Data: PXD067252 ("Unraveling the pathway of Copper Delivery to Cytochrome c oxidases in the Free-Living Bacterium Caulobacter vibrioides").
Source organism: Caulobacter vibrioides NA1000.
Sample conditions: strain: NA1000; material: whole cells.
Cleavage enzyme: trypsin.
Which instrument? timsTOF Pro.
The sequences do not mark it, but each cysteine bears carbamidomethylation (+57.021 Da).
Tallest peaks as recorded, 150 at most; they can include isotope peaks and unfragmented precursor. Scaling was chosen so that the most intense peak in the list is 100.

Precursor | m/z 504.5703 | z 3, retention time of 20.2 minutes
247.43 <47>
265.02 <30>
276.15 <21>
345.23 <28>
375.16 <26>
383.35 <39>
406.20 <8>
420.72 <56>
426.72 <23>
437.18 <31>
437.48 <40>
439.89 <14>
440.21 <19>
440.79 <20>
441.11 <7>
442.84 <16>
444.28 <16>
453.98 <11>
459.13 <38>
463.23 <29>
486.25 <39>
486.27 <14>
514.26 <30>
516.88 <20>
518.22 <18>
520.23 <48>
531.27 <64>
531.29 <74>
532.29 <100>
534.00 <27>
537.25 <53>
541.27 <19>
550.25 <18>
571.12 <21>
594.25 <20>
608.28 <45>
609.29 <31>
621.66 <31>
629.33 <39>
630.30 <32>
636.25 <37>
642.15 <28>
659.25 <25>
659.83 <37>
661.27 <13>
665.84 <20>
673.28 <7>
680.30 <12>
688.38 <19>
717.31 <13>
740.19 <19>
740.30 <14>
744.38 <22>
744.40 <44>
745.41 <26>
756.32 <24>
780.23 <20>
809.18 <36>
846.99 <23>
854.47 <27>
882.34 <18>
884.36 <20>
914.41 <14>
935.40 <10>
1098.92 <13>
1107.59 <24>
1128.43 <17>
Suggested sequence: DNHVAACGGVGEAVR
ID confidence: probable, 90%
Error: -3.7 ppm; Taxon: Caulobacter vibrioides
Identified fragments: 345.23 -> y3, 531.29 -> y5, 744.40 -> y8, 537.25 -> b5, 608.28 -> b6, 882.34 -> b9, 514.26 -> y5-NH3, 520.23 -> b5-NH3, 609.29 -> b6 M+1, 745.41 -> y8 M+1